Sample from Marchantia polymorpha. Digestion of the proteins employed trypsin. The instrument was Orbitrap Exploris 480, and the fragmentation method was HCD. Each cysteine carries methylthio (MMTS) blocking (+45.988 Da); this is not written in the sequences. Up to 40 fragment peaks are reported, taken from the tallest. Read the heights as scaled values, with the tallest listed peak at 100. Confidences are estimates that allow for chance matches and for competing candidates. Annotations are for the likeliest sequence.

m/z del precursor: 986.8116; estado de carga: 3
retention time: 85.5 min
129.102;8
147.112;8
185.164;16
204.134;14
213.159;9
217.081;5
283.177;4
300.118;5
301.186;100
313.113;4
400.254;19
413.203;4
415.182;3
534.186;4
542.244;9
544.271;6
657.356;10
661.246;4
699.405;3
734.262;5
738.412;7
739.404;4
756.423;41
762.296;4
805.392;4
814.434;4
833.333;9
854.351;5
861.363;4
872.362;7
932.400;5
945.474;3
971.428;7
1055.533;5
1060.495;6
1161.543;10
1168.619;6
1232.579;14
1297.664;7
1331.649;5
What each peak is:
129.102: y1-H2O
147.112: y1
185.164: a2
204.134: y2
213.159: b2
217.081: internal SE
283.177: y3-H2O
300.118: internal PSD
301.186: y3
400.254: y4
413.203: internal PSDL
415.182: internal DLEG
542.244: internal PSDLE
657.356: b6
699.405: y7
738.412: b7-H2O
739.404: b7-NH3
756.423: b7
805.392: b16-H2O++
814.434: y8
945.474: y9
1055.533: b10
1060.495: y10
1161.543: y11
1168.619: b11
1232.579: y12
1297.664: b12
1331.649: y13
Matches: {"LVDSNKVPSDLEGGSEVATDMDAEVVPGK": "99%"}
PTMs: none | Mass error: -1.6 ppm | Intensity explained: 84% | Source protein: Uncharacterized protein (AXG93_1823s1020, A0A176VWK6) | Residues: 1442-1470 | Measured neutral mass: 2957.413 Da | Order not shown by the fragments: L1-V2, D3-K6, P8-D10, G13-E16, A23-V25